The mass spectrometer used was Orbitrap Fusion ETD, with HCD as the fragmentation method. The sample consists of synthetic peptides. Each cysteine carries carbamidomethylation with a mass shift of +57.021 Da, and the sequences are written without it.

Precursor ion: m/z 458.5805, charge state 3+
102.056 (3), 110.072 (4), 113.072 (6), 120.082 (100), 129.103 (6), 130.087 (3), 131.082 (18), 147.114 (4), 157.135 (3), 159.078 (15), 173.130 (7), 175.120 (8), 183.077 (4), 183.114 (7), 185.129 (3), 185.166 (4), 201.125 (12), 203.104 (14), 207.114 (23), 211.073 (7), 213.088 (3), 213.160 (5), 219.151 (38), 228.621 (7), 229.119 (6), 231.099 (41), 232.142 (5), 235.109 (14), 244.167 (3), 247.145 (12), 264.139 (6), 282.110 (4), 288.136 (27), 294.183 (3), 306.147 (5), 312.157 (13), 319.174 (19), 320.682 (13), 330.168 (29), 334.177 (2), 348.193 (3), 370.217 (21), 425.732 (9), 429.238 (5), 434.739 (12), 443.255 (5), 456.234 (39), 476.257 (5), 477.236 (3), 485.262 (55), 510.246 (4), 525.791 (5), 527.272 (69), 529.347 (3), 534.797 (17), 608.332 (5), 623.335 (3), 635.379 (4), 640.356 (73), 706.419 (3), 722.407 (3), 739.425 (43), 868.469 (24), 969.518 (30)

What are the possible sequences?
ASFVTEVLAHSGR (0.99)

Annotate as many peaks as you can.
imm E 102.056; imm H 110.072; imm F 120.082; a2 131.082; internal-LA-CO 157.135; b2 159.078; internal-VT-CO 173.130; y1 175.120; internal-VT-H2O 183.114; internal-LA 185.129; internal-VL-CO 185.166; internal-VT 201.125; internal-TE-CO 203.104; internal-SF-CO 207.114; internal-TE-H2O 213.088; internal-VL 213.160; internal-FV-CO 219.151; y4^2 228.621; internal-EV 229.119; internal-TE 231.099; y2 232.142; internal-SF 235.109; internal-FV 247.145; y5^2 264.139; b3-H2O 288.136; b3 306.147; internal-VTE-H2O 312.157; y3 319.174; y6^2 320.682; internal-VTE 330.168; internal-SFV 334.177; internal-FVT 348.193; y7^2 370.217; y8-H2O^2 425.732; internal-VTEV 429.238; y8^2 434.739; internal-TEVL 443.255; y4 456.234; y9-H2O^2 476.257; internal-FVTE 477.236; y9^2 485.262; y5-NH3 510.246; y10-H2O^2 525.791; y5 527.272; y10^2 534.797; y11^2 608.332; y6-NH3 623.335; y6 640.356; y7 739.425; y8 868.469; y9 969.518

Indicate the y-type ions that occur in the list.
y1, y2, y3, y4, y5, y6, y7, y8, y9, y10 and y11.